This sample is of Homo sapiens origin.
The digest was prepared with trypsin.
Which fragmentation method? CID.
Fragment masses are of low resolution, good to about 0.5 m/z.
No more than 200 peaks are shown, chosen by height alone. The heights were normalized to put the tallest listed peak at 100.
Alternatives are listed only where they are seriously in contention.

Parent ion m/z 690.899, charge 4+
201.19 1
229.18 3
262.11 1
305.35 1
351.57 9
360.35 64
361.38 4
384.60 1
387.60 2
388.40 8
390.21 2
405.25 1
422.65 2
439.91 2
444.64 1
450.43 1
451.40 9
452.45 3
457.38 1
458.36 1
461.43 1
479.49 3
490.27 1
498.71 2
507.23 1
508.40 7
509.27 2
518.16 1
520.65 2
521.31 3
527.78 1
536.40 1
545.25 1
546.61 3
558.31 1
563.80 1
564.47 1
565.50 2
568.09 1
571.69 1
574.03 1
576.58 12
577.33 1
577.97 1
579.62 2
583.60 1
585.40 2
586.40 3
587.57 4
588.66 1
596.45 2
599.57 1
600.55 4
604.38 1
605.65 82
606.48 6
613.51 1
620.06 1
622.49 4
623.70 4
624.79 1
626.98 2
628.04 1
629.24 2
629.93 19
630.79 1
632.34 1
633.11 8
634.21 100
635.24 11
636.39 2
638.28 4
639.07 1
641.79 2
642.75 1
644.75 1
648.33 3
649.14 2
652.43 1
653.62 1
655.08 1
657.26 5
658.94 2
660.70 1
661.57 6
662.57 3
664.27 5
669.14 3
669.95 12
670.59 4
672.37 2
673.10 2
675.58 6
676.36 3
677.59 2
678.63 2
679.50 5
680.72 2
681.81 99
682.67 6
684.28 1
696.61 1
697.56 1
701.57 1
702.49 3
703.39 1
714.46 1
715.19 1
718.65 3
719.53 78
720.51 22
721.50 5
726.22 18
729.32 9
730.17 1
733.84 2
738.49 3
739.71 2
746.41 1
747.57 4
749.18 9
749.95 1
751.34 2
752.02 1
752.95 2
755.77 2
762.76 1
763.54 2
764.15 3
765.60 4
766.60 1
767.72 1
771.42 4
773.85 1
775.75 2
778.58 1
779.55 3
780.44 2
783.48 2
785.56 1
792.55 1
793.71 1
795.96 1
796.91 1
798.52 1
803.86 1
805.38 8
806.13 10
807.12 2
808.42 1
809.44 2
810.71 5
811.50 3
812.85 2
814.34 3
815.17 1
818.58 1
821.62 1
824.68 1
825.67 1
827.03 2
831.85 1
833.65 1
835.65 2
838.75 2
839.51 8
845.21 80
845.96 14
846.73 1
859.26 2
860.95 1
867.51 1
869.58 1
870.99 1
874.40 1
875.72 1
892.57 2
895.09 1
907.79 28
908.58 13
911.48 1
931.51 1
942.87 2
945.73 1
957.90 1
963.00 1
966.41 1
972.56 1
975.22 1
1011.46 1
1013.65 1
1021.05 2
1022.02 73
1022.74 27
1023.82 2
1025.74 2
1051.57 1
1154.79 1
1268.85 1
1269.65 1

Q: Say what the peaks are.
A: 681.81 b15^3, 845.21 y17^3, 719.53 y4, 1022.02 b15^2, 360.35 y4^2, 720.51 y4 M+1, 726.22 y14^3, 576.58 y5^2 or b10-18^2, 451.40 y1, 749.18 b13^2, 805.38 b14^2, 508.40 y2, 622.49 y3, 229.18 b2, 452.45 y1 M+1, 586.40 b5, 509.27 y2 M+1

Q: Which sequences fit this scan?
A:
* VEPFLPGHYEVLDLK[+304.2071]PNGK[+304.2071] [99%]

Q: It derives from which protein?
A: Asparagine synthetase [glutamine-hydrolyzing] (ASNS, P08243), residues 177 to 195.

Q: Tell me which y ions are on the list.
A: y1, y2, y3, y4, y14 and y17.

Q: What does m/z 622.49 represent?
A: The m/z 622.49 peak is y3, meaning the last 3 residues (NGK), charge 1+.

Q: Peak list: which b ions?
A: b2, b5, b13, b14 and b15.